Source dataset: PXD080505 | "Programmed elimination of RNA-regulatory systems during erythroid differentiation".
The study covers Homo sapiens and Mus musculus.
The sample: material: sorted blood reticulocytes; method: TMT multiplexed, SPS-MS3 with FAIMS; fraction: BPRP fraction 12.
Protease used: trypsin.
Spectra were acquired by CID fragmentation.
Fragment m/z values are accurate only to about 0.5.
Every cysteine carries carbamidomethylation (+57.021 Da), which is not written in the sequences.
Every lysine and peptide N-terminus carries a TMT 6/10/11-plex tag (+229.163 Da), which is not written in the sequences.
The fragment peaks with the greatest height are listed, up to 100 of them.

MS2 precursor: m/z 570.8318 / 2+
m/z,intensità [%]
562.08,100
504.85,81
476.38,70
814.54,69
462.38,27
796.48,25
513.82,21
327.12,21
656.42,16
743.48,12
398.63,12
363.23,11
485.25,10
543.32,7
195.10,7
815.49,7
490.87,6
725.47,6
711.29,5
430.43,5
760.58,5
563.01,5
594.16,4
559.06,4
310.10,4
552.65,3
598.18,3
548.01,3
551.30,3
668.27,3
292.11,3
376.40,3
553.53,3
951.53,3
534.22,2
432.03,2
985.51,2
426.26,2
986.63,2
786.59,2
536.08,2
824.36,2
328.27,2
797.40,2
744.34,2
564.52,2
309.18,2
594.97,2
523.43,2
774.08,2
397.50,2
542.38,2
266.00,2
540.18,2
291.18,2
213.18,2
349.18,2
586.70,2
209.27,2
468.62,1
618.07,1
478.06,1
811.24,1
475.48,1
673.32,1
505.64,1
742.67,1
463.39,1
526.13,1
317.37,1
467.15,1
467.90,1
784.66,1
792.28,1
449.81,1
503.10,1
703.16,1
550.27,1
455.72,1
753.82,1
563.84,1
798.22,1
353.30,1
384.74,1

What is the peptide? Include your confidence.
SILISAHGN
Estimated probability: 99%

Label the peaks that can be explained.
y3: 327.12
y5: 485.25
y7: 711.29
y8: 824.36
b3: 543.32
b4: 656.42
b5: 743.48
b6: 814.54
b7: 951.53
b7 2+: 476.38
b8 2+: 504.85
y3-H2O: 309.18
y3-NH3: 310.10
b5-H2O: 725.47
b6-H2O: 796.48
p-H2O 2+: 562.08
b5 iso1: 744.34
b6-H2O iso1: 797.40
b6 iso1: 815.49

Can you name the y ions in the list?
y3, y5, y7 and y8.